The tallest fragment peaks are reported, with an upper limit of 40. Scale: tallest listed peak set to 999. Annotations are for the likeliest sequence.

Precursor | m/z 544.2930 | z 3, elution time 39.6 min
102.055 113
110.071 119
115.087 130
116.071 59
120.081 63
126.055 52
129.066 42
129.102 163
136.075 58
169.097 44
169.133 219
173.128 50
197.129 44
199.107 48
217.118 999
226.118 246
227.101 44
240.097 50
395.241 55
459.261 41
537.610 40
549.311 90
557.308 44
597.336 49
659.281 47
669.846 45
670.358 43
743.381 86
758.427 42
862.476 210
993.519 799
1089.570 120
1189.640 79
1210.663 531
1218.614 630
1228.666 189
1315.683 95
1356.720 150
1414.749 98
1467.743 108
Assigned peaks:
217.118,y2 +PT
597.336,b6
862.476,b9 +PPA
993.519,b10 +M
1218.614,b12 +PQ
1315.683,b13 +P
1414.749,b14 +V
102.055,y1-H2O
199.107,y2-H2O
743.381,y15-NH3^2
169.097,b2-NH3
226.118,b3-NH3
169.133,int. PV-CO
197.129,int. PV
227.101,int. PE
Peptide matches:
* KGGKPEPPAMPQPVPT [90%]
Molecular formula: C73H119N19O21S; Monoisotopic mass: 1629.8549 Da; Error: +1.4 ppm; Explained intensity: 61%; Measured neutral mass: 1629.857 Da; Order not shown by the fragments: K1-E6, P7-A9, P11-Q12, P15-T16

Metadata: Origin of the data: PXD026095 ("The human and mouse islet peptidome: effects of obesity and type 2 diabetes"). Species listed for the study: Homo sapiens and Mus musculus. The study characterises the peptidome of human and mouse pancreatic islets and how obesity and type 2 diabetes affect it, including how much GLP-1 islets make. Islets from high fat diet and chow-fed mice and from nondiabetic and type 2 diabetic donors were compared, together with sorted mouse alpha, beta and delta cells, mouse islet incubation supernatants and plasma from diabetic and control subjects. The peptides were not produced by a protease digestion step. Data were collected on Q Exactive.